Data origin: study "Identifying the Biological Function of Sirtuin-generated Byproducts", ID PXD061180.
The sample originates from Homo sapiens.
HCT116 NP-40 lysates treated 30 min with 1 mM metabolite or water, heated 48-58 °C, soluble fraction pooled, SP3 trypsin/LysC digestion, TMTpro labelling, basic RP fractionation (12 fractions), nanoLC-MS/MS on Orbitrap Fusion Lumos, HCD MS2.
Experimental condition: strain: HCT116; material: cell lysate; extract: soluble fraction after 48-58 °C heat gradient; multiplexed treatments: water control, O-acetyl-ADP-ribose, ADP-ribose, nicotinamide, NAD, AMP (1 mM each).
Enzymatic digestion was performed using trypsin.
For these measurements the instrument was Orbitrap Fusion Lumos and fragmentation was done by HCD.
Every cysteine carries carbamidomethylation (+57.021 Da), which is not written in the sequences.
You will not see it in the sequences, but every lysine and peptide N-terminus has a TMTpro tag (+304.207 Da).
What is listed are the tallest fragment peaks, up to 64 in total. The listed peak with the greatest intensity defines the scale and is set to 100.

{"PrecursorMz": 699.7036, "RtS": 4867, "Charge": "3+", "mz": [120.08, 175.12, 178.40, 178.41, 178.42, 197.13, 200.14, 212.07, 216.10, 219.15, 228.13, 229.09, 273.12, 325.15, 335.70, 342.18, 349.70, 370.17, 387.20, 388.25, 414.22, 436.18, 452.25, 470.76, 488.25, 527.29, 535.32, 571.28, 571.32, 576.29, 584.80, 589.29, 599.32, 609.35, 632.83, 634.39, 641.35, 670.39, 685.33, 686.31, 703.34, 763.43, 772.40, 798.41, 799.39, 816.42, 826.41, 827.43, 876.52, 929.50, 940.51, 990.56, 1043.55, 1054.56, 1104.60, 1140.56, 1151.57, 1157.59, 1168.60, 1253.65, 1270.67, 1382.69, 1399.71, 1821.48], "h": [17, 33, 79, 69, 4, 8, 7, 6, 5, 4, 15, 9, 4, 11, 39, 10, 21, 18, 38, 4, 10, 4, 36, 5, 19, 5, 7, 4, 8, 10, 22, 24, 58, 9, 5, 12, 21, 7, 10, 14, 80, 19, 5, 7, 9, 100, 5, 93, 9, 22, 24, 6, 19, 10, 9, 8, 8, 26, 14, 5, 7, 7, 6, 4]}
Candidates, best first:
  M(ox)FVELNNLLNTTPDR | 0.99
Calculated mass: 2096.0897 Da | Precursor mass error: -0.3 ppm | Explained intensity: 71% | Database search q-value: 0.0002 | Species: Homo sapiens | Measured neutral mass: 2096.089 Da | Order taken from the database: P13-D14
Fragment ions:
imm. F: 120.08
y1: 175.12
int LN-CO: 200.14
int NT: 216.10
int LN: 228.13
int NN: 229.09
y2-NH3: 273.12
int LNN: 342.18
y3-NH3: 370.17
y3: 387.20
b1: 452.25
y4: 488.25
b2-CH4SO: 535.32
y5-H2O: 571.28
a2: 571.32
y5: 589.29
b2: 599.32
b3-CH4SO: 634.39
a3: 670.39
y6-H2O: 685.33
y6-NH3: 686.31
y6: 703.34
b4-CH4SO: 763.43
y7-H2O: 798.41
y7-NH3: 799.39
y7: 816.42
b4: 827.43
b5-CH4SO: 876.52
y8: 929.50
b5: 940.51
b6-CH4SO: 990.56
y9: 1043.55
b6: 1054.56
b7-CH4SO: 1104.60
y10-NH3: 1140.56
b7-NH3: 1151.57
y10: 1157.59
b7: 1168.60
y11-NH3: 1253.65
y11: 1270.67
y12-NH3: 1382.69
y12: 1399.71